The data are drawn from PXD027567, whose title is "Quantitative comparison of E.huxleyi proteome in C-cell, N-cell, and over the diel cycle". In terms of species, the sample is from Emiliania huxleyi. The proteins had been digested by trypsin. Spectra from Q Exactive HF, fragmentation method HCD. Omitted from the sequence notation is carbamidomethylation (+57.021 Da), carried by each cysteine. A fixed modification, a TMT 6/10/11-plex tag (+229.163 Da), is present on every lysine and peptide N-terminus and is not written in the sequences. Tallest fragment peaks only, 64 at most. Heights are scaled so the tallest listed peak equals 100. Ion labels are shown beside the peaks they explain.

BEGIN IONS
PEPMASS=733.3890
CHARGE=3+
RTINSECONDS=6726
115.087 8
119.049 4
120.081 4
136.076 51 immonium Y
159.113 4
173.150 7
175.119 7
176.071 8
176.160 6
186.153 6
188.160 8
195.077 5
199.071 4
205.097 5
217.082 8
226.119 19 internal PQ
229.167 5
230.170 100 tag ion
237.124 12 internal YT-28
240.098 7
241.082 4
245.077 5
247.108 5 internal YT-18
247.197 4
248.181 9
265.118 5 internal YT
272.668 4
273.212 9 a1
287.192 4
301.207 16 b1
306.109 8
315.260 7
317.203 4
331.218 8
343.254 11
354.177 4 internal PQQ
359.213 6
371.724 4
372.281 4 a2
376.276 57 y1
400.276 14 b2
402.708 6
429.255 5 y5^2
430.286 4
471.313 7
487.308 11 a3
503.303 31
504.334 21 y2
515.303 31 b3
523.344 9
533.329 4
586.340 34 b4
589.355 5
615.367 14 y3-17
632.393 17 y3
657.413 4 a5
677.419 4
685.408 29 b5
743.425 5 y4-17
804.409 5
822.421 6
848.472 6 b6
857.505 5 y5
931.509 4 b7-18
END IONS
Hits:
1) AVDAVYTYDNPQQQK (almost certain)
Mods: only the fixed ones
Mass error: +1.4 ppm
Intensity explained: 65%
Protein's organism: Emiliania huxleyi